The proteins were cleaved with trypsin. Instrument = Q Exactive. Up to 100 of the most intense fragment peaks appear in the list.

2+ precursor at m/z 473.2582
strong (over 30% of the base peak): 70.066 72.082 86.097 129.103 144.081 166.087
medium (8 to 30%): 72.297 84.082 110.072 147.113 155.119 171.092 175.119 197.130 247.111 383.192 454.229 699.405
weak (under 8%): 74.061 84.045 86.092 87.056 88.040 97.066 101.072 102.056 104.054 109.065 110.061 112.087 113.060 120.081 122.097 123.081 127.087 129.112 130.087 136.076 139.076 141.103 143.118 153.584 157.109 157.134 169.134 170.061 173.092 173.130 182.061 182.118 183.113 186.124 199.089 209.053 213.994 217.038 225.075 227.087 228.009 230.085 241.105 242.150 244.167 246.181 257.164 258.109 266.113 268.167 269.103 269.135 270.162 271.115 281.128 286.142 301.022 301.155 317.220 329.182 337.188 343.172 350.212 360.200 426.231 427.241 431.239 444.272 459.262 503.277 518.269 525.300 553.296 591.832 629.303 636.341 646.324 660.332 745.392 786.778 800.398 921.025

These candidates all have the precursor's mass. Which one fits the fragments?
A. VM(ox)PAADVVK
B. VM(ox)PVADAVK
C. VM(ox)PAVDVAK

B, peptide VM(ox)PVADAVK.

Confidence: very strong, 99%
Annotated peaks:
| m/z | ion |
|---|---|
| 147.11 | y1 |
| 246.18 | y2 |
| 317.22 | y3 |
| 503.28 | y5 |
| 699.41 | y7 |
| 350.21 | y7++ |
| 247.11 | b2 |
| 629.30 | b6 |
| 129.10 | y1-H2O |
| 130.09 | y1-NH3 |
| 183.11 | b2-CH4SO |
| 636.34 | b7-CH4SO |
| 258.11 | int ADA |
| 268.17 | int PVA |
| 286.14 | int VAD |
| 383.19 | int PVAD |
| 454.23 | int PVADA |
| 553.30 | int PVADAV |
| 70.07 | imm P |
| 72.08 | imm V |
| 84.08 | imm K-NH3 |
| 88.04 | imm D |
| 104.05 | imm M |